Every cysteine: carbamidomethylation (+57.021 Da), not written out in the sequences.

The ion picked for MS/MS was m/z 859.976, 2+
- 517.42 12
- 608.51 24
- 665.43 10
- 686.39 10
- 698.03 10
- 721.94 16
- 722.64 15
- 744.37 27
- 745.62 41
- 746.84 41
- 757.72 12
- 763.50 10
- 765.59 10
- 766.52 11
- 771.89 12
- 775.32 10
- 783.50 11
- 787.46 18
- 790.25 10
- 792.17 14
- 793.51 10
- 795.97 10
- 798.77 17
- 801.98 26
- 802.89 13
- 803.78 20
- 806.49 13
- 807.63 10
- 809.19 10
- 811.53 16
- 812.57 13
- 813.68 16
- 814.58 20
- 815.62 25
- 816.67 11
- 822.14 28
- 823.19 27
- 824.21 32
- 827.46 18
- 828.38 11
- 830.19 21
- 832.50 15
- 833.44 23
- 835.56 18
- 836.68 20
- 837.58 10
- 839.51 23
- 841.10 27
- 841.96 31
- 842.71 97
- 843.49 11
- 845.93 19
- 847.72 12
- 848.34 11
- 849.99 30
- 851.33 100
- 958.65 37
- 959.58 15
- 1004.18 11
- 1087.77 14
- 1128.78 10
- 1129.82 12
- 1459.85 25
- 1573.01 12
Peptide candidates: unassigned
Observed mass: 1717.937 Da

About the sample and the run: The peptides come from proteins digested with trypsin. Spectra were recorded on LTQ Orbitrap Elite using CID fragmentation. Fragment m/z values are accurate only to about 0.5.